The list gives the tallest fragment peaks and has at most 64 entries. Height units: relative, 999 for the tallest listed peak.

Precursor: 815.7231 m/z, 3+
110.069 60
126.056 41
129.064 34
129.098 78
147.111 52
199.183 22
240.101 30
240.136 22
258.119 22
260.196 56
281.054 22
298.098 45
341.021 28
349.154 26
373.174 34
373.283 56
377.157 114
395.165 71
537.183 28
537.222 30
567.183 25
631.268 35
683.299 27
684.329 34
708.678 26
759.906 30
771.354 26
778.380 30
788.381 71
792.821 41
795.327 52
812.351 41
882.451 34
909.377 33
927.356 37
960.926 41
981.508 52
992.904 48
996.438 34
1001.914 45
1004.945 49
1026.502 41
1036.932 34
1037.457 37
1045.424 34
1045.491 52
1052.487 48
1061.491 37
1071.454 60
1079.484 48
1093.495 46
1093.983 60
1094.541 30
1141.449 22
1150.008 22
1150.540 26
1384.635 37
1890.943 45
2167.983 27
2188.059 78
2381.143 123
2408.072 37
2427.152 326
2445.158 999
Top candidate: EQHC(+57.02)KEDSERLM(+15.99)EQQGALLK, 0.90
PTMs: carbamidomethylation on C4 and oxidation on M12
Molecular formula: C99H165N31O37S2
Monoisotopic mass: 2444.1424 Da
Error: +2.1 ppm
Intensity explained: 50%
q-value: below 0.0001
Peak identities: {"immonium H": 110.069, "y1": 147.111, "b2-H2O": 240.101, "y2": 260.196, "KED internal": 373.174, "y3": 373.283, "b3-H2O": 377.157, "b3": 395.165, "b4-H2O": 537.183, "b5": 683.299, "y13++": 759.906, "b6": 812.351, "b7": 927.356, "b16-NH3++": 992.904, "b17++": 1036.932, "b18++": 1093.495, "y18++": 1094.541, "b19++": 1150.008, "y16": 1890.943, "b18-H2O": 2167.983, "y18": 2188.059, "precursor": 2445.158}

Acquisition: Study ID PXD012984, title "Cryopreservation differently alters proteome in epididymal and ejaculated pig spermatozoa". Origin (species): Sus scrofa domesticus. The sample: material: spermatozoa. The peptides result from digestion with trypsin. Spectra from TripleTOF 5600.